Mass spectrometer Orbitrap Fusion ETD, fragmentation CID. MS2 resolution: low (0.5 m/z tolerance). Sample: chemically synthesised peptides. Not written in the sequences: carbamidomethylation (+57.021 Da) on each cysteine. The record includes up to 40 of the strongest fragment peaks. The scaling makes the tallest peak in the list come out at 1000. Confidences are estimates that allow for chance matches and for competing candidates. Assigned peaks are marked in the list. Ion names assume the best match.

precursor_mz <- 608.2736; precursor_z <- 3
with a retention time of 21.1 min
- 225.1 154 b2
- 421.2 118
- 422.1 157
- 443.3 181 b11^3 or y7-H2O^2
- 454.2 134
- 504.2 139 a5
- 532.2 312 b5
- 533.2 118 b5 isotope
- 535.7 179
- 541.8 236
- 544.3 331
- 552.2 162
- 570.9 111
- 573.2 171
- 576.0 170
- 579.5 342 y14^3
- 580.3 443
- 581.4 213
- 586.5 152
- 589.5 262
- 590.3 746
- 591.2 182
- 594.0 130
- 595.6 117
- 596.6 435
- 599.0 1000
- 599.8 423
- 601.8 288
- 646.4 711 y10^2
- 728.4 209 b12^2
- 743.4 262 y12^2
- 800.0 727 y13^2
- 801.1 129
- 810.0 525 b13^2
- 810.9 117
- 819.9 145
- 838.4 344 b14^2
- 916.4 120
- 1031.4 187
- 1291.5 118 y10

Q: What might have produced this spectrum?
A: SHLGHKPYDYQEYGE (99%)